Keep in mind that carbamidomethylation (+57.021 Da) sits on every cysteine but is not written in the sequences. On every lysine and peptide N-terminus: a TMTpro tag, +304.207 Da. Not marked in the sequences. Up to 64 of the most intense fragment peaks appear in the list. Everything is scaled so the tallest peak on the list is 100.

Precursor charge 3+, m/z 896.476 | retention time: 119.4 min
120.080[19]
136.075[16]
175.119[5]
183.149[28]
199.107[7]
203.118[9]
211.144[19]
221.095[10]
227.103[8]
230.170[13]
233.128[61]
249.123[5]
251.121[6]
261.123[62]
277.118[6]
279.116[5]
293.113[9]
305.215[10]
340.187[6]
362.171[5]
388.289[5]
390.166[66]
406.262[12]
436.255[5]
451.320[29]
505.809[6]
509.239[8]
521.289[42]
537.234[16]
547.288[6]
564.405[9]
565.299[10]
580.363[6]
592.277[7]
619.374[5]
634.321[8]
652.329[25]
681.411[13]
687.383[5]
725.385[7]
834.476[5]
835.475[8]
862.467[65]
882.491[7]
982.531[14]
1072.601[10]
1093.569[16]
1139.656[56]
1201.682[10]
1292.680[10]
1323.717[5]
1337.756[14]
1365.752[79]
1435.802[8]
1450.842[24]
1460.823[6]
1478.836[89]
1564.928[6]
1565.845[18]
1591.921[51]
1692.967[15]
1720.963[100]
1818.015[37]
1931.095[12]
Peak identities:
221.10 → y(2)+ +MA
406.26 → b(1)+ +T
521.29 → b(2)+ +N(deam)
505.81 → b(4)++ +GK
1139.66 → b(5)+ +E
1365.75 → b(7)+ +PE
1478.84 → b(8)+ +L
1591.92 → b(9)+ +L
1720.96 → b(10)+ +E
1818.02 → b(11)+ +P
1931.10 → b(12)+ +I
1460.82 → b(8)-H2O+
1337.76 → a(7)+
1450.84 → a(8)+
1692.97 → a(10)+
183.15 → internal-PI-CO
199.11 → internal-EP-CO
211.14 → internal-PI
227.10 → internal-EP
233.13 → internal-PY-CO
249.12 → internal-EF-CO
251.12 → internal-FM-CO
261.12 → internal-PY
277.12 → internal-EF
279.12 → internal-FM
293.11 → internal-YE
340.19 → internal-PEL
390.17 → internal-PYE
537.23 → internal-PYEF
619.37 → internal-GKE
120.08 → immonium F
136.08 → immonium Y
305.22 → cleaved tag
Suggested sequence: TN(deam)GKEPELLEPIPYEFMA
ID confidence: 99%
Mods: deamidation on N2; Bond coverage: 11 of 17; Taxon: Mus musculus; Observed mass: 2686.406 Da

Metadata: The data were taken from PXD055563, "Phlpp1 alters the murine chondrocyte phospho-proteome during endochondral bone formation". The specimen is from Mus musculus. Conditions of this sample: material: chondrocytes; extract: total protein (unenriched); fraction: 08. Digestion of the proteins employed trypsin. The instrument used was Orbitrap Fusion Lumos.